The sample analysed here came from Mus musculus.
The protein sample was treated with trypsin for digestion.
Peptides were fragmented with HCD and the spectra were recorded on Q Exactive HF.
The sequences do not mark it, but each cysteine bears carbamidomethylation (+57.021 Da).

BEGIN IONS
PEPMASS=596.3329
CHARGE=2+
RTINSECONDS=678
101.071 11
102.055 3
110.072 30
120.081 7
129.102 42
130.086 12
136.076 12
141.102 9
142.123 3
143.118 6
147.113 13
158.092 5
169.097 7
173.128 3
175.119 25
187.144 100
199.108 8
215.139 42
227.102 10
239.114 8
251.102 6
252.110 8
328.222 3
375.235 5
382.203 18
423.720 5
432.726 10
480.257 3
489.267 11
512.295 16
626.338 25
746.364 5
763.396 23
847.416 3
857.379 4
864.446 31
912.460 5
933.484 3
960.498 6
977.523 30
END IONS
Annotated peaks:
ion	m/z
y1 +R	175.119
y3 +SL	375.235
y4 +H	512.295
y5 +N	626.338
y6 +H	763.396
y6^2	382.203
y7 +T	864.446
y7^2	432.726
y8 +L	977.523
y8^2	489.267
b2 +TI	215.139
b3 +L	328.222
y1-NH3	158.092
y6-NH3	746.364
y7-NH3	847.416
y7-H2O^2	423.720
y8-NH3	960.498
y8-H2O^2	480.257
a2	187.144
internal-TH	239.114
internal-HN	252.110
imm(H)	110.072
Peptide candidates:
  TILTHNHSLR: confident
Modified residues: none
Calculated monoisotopic mass: 1190.6520 Da
Share of listed intensity explained: 71%
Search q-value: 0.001
Source protein: NACHT, LRR and PYD domains-containing protein 3 (Nlrp3, Q8R4B8)
Position in protein: 960-969
Organism: Mus musculus
Specificity: one end was not made by the enzyme
Order taken from the database: T1-I2, S8-L9